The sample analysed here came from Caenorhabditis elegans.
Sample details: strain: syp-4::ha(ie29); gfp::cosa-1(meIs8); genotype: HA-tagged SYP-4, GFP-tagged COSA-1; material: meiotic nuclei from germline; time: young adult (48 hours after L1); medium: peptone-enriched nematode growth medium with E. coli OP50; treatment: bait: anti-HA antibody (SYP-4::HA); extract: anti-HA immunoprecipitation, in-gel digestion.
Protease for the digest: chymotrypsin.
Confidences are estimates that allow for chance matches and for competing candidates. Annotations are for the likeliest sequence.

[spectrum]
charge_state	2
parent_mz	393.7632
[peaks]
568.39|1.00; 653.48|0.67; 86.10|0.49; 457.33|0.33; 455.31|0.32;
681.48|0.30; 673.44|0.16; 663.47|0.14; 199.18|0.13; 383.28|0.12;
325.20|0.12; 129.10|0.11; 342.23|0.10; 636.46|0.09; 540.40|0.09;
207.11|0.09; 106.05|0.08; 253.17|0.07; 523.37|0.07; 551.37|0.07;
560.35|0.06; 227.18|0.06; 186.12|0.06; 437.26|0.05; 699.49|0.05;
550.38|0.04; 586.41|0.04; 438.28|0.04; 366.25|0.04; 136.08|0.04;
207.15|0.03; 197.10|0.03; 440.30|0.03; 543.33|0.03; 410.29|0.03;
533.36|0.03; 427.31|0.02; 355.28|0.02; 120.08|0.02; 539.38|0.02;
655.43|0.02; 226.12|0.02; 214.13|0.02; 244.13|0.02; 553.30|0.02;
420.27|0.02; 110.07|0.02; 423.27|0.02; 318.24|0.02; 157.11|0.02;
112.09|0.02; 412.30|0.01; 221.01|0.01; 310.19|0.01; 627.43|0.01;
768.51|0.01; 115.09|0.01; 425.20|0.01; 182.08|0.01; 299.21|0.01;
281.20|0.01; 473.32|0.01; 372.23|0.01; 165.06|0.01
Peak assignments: 86.10 imm. L/I | 106.05 y1 | 112.09 imm. R-NH3 | 186.12 internal GK | 199.18 a2 | 214.13 internal RG | 227.18 b2 | 299.21 internal GKI | 342.23 internal RGK | 355.28 a3 | 366.25 b3-NH3 | 383.28 b3 | 412.30 a4 | 423.27 b4-NH3 | 440.30 b4 | 455.31 internal LRGK | 540.40 a5 | 543.33 y5-NH3 | 550.38 b5-H2O | 551.37 b5-NH3 | 560.35 y5 | 568.39 b5 | 653.48 a6 | 655.43 y6-H2O | 663.47 b6-H2O | 673.44 y6 | 681.48 b6
What it could be:
1) ILRGKIS (confidence 99%)
Chemical formula: C35H67N11O9
Monoisotopic mass: 785.5123 Da
Precursor error: -0.6 ppm
Bonds covered: 6 of 6
Protein: Small ribosomal subunit protein uS2 (rps-0, P46769)
Residues: 184-190
Organism: Caenorhabditis elegans
Cleavage: one end was not made by the enzyme